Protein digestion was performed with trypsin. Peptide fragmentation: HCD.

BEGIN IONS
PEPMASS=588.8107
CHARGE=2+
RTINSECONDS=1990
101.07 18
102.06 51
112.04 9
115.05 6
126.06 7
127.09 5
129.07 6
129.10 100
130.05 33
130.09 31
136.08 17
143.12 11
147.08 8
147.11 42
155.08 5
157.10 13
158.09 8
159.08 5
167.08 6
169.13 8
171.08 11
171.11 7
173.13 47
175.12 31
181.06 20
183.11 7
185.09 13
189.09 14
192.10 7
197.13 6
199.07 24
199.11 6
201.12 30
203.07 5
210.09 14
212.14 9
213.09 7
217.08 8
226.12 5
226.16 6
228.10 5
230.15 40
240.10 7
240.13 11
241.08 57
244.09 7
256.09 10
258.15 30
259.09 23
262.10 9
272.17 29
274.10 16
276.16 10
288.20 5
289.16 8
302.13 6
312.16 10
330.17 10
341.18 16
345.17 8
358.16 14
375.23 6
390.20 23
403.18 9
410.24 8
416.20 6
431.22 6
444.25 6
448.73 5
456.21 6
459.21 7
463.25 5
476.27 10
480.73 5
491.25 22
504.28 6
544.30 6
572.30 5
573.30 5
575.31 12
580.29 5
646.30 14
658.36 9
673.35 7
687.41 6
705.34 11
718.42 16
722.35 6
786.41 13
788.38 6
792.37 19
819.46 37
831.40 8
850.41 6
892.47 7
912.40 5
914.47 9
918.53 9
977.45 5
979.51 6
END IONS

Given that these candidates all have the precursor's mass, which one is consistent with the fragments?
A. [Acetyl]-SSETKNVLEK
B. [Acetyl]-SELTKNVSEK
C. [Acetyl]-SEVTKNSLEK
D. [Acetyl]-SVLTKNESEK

C fits best.

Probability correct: 99%
Identified fragments:
- 129.10: y1-H2O
- 241.08: b2-H2O
- 102.06: a1
- 147.11: y1
- 819.46: y7
- 130.05: b1
- 130.09: y1-NH3
- 258.15: y2-H2O
- 259.09: b2
- 358.16: b3
- 330.17: a3
- 276.16: y2
- 476.27: y4
- 918.53: y8
- 410.24: y7(2+)
- 459.21: b4
- 788.38: b7
- 431.22: TKNS internal
- 572.30: y5-H2O